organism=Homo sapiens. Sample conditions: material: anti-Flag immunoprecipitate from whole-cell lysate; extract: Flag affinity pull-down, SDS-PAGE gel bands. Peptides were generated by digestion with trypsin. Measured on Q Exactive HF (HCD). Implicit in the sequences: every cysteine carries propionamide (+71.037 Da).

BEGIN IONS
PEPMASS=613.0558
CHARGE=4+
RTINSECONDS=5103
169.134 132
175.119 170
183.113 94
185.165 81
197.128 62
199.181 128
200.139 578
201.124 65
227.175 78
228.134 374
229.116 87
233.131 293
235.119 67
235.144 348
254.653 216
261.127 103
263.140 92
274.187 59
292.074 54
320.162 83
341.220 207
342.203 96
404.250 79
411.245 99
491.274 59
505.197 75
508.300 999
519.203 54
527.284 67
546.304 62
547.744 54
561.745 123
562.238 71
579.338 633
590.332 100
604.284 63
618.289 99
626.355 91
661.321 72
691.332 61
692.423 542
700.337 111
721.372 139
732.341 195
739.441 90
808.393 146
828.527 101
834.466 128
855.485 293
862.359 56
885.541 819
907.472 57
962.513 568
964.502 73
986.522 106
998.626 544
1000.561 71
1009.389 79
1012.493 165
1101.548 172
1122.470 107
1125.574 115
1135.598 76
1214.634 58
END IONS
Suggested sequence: M(+15.99)LDEM(+15.99)KDNLLLDMYLAPHVR (firm, 99%)
Mods: oxidation on M1 and oxidation on M5; Calculated monoisotopic mass: 2448.1851 Da; Precursor error: +3.7 ppm; Intensity explained: 57%; Bonds covered: 14 of 19; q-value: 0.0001; Protein match: COP9 signalosome complex subunit 1 (GPS1, Q13098); Residues: 344-363; Protein's organism: Homo sapiens; Precursor neutral mass: 2448.194 Da
Ion assignments:
* 175.119 = y1+
* 197.128 = b2-CH4SO+
* 199.181 = int LL-CO
* 200.139 = int NL-CO
* 201.124 = int LD-CO
* 227.175 = int LL
* 228.134 = int NL
* 229.116 = int LD
* 233.131 = a2+
* 235.119 = int PH
* 254.653 = y4++
* 261.127 = b2+
* 274.187 = y2+
* 341.220 = int NLL
* 342.203 = int LLD
* 411.245 = y3+
* 491.274 = y4-NH3+
* 505.197 = b4+
* 508.300 = y4+
* 561.745 = b9++
* 579.338 = y5+
* 618.289 = b10++
* 692.423 = y6+
* 732.341 = b12++
* 855.485 = y7+
* 964.502 = y16-NH3++
* 986.522 = y8+
* 1009.389 = b8+
* 1101.548 = y9+
* 1122.470 = b9+
* 1214.634 = y10+